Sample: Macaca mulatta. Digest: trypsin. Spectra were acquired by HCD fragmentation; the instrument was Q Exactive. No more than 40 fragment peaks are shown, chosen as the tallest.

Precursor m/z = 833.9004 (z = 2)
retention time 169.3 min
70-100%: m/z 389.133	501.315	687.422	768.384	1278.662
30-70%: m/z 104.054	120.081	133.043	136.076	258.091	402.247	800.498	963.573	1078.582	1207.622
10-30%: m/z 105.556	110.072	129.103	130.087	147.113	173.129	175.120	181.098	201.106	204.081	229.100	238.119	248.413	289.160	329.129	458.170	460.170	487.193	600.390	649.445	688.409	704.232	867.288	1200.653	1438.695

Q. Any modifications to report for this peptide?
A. Yes, carbamidomethylation on C3.

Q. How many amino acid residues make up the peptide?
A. The peptide is 14 residues long.

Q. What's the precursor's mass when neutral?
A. Neutral mass = 2 × (m/z − 1.00728) = 1665.786 Da.

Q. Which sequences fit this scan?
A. MPC(cam)AEDYLSVVLNR
Confidence: 0.99
Not ruled out: nothing close

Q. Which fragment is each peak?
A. imm. M = 104.05; imm. C(cam) = 133.04; imm. Y = 136.08; y1 = 175.12; a2 = 201.11; b2 = 229.10; int(PC(cam)) = 258.09; y2 = 289.16; int(PC(cam)A) = 329.13; b3 = 389.13; y3 = 402.25; int(PC(cam)AE) = 458.17; b4 = 460.17; y4 = 501.32; y5 = 600.39; y6 = 687.42; b6 = 704.23; y13++ = 768.38; y7 = 800.50; b7 = 867.29; y8 = 963.57; y9 = 1078.58; y10 = 1207.62; y11 = 1278.66; y12 = 1438.70

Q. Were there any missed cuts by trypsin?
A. There are none.

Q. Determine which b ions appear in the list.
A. b2, b3, b4, b6 and b7.